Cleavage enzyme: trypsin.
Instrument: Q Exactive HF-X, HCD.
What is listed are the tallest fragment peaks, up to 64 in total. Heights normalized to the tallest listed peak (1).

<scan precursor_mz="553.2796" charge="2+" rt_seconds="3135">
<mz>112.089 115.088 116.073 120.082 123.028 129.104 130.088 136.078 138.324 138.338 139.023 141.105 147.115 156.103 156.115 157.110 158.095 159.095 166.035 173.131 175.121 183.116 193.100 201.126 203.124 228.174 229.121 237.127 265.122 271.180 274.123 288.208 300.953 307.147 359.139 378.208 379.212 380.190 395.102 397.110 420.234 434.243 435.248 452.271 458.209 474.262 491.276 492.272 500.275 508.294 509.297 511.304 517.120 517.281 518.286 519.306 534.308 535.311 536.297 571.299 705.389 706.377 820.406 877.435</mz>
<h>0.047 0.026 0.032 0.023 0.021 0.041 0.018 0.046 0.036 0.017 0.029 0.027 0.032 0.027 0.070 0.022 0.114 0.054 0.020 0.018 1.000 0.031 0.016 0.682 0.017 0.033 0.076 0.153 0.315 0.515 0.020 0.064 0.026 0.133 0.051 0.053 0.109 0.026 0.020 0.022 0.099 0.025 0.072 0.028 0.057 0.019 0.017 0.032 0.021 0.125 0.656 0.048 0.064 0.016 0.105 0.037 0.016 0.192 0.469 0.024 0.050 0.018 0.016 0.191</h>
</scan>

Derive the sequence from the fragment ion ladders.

Precursor m/z 553.2796, charge 2+, neutral mass 1104.545 Da.

The y ions, taken from the C-terminus, build up from water plus a proton (19.018):
y1 147.115: +128.097 = K
y2 307.147: +160.032 = C(+57.02)
y3 420.234: +113.087 = L/I
y4 519.306: +99.072 = V
y5 705.389: +186.083 = W
y6 820.406: +115.017 = D
y7 877.435: +57.029 = G
Delta mass, final y ion to intact peptide (MH+): 228.12 = a gap, perhaps D + L/I, or E + V

So far the sequence reads [228.12]GDWVLC[Carbamidomethyl]K, with masses in place of the unread parts. Leu and Ile weigh the same, so both are written L.

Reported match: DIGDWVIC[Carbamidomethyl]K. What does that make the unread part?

The gap of 228.12 is DI, calculated 228.111.
Its calculated mass is 1104.527 Da, and the precursor gives 1104.545.

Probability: 99%
Annotation: y1 (147.115), y2 (307.147), y3 (420.234), y4 (519.306), y5 (705.389), y6 (820.406), y7 (877.435), b2 (229.121), y1-H2O (129.104), y1-NH3 (130.088), a2 (201.126), int(GDW) (359.139), int(GDWV) (458.209), immonium W (159.095)